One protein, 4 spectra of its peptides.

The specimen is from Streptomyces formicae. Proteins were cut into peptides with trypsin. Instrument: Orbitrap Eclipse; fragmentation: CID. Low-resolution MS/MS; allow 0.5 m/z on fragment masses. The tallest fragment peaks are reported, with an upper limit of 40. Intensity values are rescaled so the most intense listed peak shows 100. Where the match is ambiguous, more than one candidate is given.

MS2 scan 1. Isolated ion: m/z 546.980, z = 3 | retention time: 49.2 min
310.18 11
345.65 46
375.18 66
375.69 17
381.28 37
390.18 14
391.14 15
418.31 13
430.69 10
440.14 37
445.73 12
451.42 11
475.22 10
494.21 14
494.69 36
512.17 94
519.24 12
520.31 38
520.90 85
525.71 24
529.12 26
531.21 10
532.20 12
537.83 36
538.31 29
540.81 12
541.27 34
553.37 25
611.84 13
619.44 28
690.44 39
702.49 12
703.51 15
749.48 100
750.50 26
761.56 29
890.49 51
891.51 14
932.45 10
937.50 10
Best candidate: [TMTpro]-QSVAAEPVIGAHR 0.99
Fragment ions:
y7++: 375.18
y4 or y8++: 440.14
b6++: 445.73
y9++: 475.22
b7++: 494.69
b2: 520.31
parent-H2O+++: 541.27
y5: 553.37
b3: 619.44
b4: 690.44
y7: 749.48
y7 13C: 750.50
b5: 761.56
b6: 890.49
b6 13C: 891.51

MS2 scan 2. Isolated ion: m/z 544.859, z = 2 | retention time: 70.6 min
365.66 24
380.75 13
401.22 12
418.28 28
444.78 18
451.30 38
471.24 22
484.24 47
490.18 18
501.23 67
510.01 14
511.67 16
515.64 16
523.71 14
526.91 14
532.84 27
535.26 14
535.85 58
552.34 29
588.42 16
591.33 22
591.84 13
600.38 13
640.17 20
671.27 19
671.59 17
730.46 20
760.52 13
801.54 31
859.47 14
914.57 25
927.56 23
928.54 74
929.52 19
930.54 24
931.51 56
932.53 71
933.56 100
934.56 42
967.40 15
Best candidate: [TMTpro]-LAVAAALR 0.99
Fragment ions:
b1: 418.28
b2-H2O: 471.24
y5-NH3: 484.24
y5: 501.23
parent-H2O++: 535.85
b3: 588.42
y6: 600.38
y7: 671.27
b5: 730.46
b6: 801.54
b7: 914.57

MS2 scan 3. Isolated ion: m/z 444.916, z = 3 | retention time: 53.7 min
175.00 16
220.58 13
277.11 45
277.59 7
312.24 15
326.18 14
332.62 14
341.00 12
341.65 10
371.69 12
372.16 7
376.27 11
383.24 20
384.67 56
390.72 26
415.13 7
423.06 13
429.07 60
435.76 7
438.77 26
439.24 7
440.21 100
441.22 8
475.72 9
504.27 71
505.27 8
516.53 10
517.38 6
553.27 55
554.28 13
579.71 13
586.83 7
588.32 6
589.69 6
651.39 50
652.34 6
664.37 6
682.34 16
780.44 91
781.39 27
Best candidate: [TMTpro]-AAGFELGAHR 0.99
Fragment ions:
y1: 175.00
y4++: 220.58
y5++ or y7+++: 277.11
y2: 312.24
b4++: 326.18
y6++: 341.65
b1: 376.27
y3: 383.24
b5++: 390.72
y7++: 415.13
y4: 440.21
y4 13C: 441.22
b7++: 475.72
b3: 504.27
b3 13C: 505.27
y5: 553.27
y5 13C: 554.28
b9++: 579.71
b4: 651.39
b4 13C: 652.34
y6-H2O: 664.37
y6: 682.34
b5: 780.44
b5 13C: 781.39

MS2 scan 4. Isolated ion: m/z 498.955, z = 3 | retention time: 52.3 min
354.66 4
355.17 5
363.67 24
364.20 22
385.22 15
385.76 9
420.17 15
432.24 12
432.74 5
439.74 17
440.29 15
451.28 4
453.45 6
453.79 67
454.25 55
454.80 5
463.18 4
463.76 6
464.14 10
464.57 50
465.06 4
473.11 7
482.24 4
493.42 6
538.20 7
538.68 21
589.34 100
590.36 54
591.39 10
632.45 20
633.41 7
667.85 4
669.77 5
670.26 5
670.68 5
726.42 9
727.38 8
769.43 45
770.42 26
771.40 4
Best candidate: [TMTpro]-DIVHHPVFAR 0.99
Fragment ions:
y6++: 363.67
b4++: 385.22
b1: 420.17
y7++: 432.24
b5++: 453.79
y9++: 538.68
y5: 589.34
b3: 632.45
b3 13C: 633.41
y6: 726.42
b4: 769.43
b4 13C: 770.42

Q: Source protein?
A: Putative methyltransferase (KY5_0385, A0A291Q1K1).

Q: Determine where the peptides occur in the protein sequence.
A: DIVHHPVFAR (12-21), QSVAAEPVIGAHR (26-38), LAVAAALR (82-89), AAGFELGAHR (187-196).

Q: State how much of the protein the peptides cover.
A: The protein has 223 residues and they cover 41 of them (18%).